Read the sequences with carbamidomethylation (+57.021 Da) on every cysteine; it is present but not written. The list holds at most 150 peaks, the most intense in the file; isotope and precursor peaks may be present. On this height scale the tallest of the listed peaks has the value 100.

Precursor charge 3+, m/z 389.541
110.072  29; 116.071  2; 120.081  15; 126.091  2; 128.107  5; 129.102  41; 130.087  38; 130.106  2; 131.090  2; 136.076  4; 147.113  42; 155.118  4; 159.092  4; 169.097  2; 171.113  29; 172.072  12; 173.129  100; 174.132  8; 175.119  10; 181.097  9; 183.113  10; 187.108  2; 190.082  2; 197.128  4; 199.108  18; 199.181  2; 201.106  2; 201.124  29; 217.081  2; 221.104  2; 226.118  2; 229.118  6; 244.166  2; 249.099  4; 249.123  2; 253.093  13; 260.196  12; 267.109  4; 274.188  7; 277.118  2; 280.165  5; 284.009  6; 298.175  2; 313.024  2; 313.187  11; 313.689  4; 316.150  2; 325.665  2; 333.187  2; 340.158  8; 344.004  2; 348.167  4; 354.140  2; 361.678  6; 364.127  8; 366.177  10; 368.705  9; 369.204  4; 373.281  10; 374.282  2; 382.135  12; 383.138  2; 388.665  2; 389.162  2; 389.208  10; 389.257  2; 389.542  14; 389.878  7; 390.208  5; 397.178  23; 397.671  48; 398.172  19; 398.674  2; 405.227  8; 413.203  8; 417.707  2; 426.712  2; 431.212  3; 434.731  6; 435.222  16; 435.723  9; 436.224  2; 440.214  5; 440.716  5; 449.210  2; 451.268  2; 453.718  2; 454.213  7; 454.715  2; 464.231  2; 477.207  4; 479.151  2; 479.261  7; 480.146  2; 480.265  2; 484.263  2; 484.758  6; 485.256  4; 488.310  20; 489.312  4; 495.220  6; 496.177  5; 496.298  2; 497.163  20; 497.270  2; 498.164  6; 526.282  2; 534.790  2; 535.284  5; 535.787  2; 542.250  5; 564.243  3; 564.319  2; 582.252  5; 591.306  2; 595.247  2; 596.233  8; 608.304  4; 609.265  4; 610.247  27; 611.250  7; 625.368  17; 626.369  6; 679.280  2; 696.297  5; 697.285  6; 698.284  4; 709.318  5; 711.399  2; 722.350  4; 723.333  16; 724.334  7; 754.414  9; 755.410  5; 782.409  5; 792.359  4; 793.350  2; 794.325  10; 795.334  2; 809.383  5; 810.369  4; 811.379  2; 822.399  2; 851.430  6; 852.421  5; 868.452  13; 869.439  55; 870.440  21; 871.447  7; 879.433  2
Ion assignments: 110.072: H immonium; 129.102: y1-18; 130.087: y1-17; 130.106: y1-18 iso1; 131.090: y1-17 iso1; 147.113: y1; 171.113: a2; 173.129: internal-TV-28; 174.132: internal-TV-28 iso1; 181.097: b2-18; 183.113: internal-TV-18; 199.108: b2; 201.124: internal-TV; 229.118: internal-DL; 249.099: internal-EH-18; 253.093: internal-HD; 260.196: y2; 267.109: internal-EH; 280.165: b3-18; 298.175: b3; 313.187: y5^2+; 313.689: y5^2+ iso1; 316.150: internal-TVN(deam); 340.158: b6^2+; 364.127: internal-N(deam)EH-18; 366.177: internal-HDL; 368.705: y6-18^2+; 369.204: y6-18^2+ iso1; 373.281: y3; 374.282: y3 iso1; 382.135: internal-N(deam)EH; 383.138: internal-N(deam)EH iso1; 389.542: precursor^3+; 389.878: precursor^3+ iso1; 390.208: precursor^3+ iso2; 397.671: b7^2+; 398.172: b7^2+ iso1; 398.674: b7^2+ iso2; 413.203: b4; 426.712: y7-17^2+; 435.222: y7^2+; 435.723: y7^2+ iso1; 436.224: y7^2+ iso2; 454.213: b8^2+; 454.715: b8^2+ iso1; 479.261: internal-HDLL; 480.265: internal-HDLL iso1; 484.758: y8^2+; 485.256: y8^2+ iso1; 488.310: y4; 489.312: y4 iso1; 495.220: internal-EHDL; 497.163: internal-N(deam)EHD; 498.164: internal-N(deam)EHD iso1; 526.282: y9-18^2+; 535.284: y9^2+; 535.787: y9^2+ iso1; 542.250: b5; 625.368: y5; 626.369: y5 iso1; 754.414: y6; 794.325: b7; 795.334: b7 iso1; 851.430: y7-18; 852.421: y7-17; 869.439: y7; 870.440: y7 iso1; 871.447: y7 iso2
Leading candidate: PTVN(deam)EHDLLK
Estimated probability: 99%
Alternative assignments: none in contention
Mods: deamidation on N4
Formula: C51H83N13O18
Calculated monoisotopic mass: 1165.5979 Da
Source protein: Vacuolar protein sorting-associated protein 4B (VPS4B, O75351)
Position in protein: 423-432
Species: Homo sapiens
Order taken from the database: none

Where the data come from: Sampled organism(s): Homo sapiens. Proteolytic enzyme: trypsin. The fragments were produced by HCD.